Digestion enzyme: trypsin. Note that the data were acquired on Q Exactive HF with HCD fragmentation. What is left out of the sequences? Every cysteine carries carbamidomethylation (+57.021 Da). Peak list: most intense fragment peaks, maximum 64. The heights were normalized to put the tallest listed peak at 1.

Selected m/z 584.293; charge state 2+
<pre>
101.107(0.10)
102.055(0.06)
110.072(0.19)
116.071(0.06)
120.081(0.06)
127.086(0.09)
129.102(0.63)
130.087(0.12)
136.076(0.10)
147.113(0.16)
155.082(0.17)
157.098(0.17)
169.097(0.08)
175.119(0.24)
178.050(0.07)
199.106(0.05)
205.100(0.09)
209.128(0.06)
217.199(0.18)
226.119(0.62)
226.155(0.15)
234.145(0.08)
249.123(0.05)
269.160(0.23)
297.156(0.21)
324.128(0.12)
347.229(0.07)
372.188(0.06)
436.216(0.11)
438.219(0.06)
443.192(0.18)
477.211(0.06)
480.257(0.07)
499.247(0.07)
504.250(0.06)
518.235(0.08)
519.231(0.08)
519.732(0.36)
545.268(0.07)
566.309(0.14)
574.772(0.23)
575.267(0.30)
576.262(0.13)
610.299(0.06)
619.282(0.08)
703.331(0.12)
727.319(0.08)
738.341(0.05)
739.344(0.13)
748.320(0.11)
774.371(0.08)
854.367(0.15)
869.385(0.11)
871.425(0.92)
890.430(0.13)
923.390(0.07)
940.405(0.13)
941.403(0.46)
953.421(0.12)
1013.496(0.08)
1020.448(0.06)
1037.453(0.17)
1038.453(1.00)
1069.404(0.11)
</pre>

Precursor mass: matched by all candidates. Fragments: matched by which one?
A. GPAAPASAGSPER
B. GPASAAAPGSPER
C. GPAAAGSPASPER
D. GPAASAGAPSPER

The answer is A.

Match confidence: 99%
Ion assignments:
| m/z | ion |
|---|---|
| 102.055 | Imm-E |
| 127.086 | a2 |
| 155.082 | b2 |
| 175.119 | y1 |
| 226.119 | b3 |
| 269.160 | a4 |
| 297.156 | b4 |
| 436.216 | y9++ |
| 545.268 | y5 |
| 703.331 | y7 |
| 774.371 | y8 |
| 871.425 | y9 |
| 1013.496 | y11 |